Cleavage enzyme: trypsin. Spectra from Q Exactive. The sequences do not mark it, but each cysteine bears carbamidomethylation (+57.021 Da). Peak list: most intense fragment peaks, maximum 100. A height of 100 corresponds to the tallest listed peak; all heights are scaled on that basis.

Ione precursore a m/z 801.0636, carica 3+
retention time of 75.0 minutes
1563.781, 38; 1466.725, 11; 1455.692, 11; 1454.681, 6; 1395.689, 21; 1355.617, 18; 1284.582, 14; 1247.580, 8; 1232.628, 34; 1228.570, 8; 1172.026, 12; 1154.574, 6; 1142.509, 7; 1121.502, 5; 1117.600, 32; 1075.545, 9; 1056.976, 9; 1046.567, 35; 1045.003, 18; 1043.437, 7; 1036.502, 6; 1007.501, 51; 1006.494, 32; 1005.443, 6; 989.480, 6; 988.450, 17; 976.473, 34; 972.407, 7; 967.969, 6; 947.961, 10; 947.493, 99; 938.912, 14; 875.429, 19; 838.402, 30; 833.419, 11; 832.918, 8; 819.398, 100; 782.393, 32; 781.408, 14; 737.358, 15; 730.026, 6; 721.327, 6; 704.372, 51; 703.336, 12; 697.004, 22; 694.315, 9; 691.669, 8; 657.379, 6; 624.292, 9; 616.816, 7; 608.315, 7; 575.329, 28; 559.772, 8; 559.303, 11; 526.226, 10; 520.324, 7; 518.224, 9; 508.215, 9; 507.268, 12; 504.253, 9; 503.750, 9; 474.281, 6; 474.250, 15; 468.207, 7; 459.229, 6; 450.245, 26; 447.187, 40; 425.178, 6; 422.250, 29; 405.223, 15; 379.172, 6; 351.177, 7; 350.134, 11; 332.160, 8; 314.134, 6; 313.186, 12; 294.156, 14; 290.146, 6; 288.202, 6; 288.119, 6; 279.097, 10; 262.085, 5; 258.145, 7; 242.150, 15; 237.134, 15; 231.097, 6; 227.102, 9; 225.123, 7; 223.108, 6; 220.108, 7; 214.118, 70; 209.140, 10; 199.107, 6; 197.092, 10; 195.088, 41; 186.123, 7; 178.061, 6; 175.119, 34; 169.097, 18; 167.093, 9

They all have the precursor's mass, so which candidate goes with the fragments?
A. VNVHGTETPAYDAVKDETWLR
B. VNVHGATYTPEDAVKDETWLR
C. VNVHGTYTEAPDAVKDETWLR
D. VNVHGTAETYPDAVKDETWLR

Option A.

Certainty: 99%
Fragment annotation:
m/z 175.119: y1+
m/z 288.202: y2+
m/z 474.281: y3+
m/z 575.329: y4+
m/z 704.372: y5+
m/z 819.398: y6+
m/z 947.493: y7+
m/z 474.250: y7++
m/z 1046.567: y8+
m/z 1117.600: y9+
m/z 559.303: y9++
m/z 1232.628: y10+
m/z 616.816: y10++
m/z 1395.689: y11+
m/z 1466.725: y12+
m/z 1563.781: y13+
m/z 782.393: y13++
m/z 832.918: y14++
m/z 947.961: y16++
m/z 976.473: y17++
m/z 1045.003: y18++
m/z 697.004: y18+++
m/z 730.026: y19+++
m/z 214.118: b2+
m/z 313.186: b3+
m/z 450.245: b4+
m/z 507.268: b5+
m/z 608.315: b6+
m/z 737.358: b7+
m/z 838.402: b8+
m/z 1006.494: b10+
m/z 503.750: b10++
m/z 1284.582: b12+
m/z 1355.617: b13+
m/z 1454.681: b14+
m/z 197.092: b2-NH3+
m/z 459.229: b9-H2O++
m/z 186.123: a2+
m/z 422.250: a4+
m/z 167.093: int HG-CO
m/z 169.097: int PA
m/z 195.088: int HG
m/z 199.107: int TP
m/z 209.140: int VH-CO
m/z 231.097: int TE
m/z 237.134: int VH
m/z 279.097: int YD
m/z 288.119: int GTE
m/z 294.156: int VHG
m/z 332.160: int PAY
m/z 350.134: int AYD
m/z 351.177: int NVH
m/z 425.178: int HGTE
m/z 447.187: int PAYD
m/z 518.224: int PAYDA
m/z 504.253: b10++ 13C
m/z 833.419: y14++ 13C
m/z 1455.692: b14+ 13C